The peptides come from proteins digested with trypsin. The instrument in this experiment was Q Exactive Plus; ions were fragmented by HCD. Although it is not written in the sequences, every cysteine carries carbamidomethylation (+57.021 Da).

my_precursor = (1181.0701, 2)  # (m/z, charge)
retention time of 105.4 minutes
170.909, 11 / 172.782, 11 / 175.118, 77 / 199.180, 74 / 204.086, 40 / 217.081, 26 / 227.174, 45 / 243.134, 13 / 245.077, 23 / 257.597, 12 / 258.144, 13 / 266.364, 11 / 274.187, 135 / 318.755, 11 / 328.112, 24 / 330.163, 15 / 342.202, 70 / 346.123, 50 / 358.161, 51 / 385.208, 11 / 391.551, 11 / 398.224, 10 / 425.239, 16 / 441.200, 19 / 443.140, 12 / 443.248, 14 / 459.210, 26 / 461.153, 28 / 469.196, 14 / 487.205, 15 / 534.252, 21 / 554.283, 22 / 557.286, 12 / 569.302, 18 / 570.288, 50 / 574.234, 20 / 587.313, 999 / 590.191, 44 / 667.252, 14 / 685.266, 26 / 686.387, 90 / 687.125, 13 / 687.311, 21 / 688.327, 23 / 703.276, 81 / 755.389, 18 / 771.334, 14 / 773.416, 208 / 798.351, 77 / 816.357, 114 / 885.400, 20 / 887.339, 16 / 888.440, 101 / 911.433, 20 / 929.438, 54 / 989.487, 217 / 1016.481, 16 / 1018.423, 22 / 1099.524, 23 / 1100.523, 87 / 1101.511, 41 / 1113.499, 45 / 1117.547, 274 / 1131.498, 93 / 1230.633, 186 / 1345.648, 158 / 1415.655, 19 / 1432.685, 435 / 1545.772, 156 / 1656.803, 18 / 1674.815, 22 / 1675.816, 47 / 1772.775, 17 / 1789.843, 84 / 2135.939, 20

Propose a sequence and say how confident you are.
LLDTEDELSDIQTDSVPSEVR, very high, 99%

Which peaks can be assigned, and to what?
mz,ion
175.118,y1
274.187,y2
587.313,y5
686.387,y6
773.416,y7
888.440,y8
989.487,y9
1117.547,y10
1230.633,y11
1345.648,y12
1432.685,y13
1545.772,y14
1674.815,y15
1789.843,y16
227.174,b2
342.202,b3
443.248,b4
687.311,b6
816.357,b7
929.438,b8
1016.481,b9
1131.498,b10
569.302,y5-H2O
570.288,y5-NH3
1099.524,y10-H2O
1100.523,y10-NH3
1415.655,y13-NH3
1656.803,y15-H2O
425.239,b4-H2O
554.283,b5-H2O
798.351,b7-H2O
911.433,b8-H2O
1113.499,b10-H2O
199.180,a2
217.081,int(DT)
243.134,int(EL)
245.077,int(ED)
328.112,int(DTE-H2O)
330.163,int(LDT)
346.123,int(DTE)
358.161,int(DEL)
459.210,int(LDTE)
461.153,int(DTED)
487.205,int(EDEL)

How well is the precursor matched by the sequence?
Using the theoretical m/z of 1181.0688, one obtains an error of +1.1 ppm.

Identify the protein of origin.
Dual specificity calcium/calmodulin-dependent 3',5'-cyclic nucleotide phosphodiesterase 1A (Pde1a, Q61481), residues 74 to 94.

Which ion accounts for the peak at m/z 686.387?
The identity of the m/z 686.387 peak is y6: the last 6 residues (VPSEVR), charge 1+.

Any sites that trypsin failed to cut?
No, none.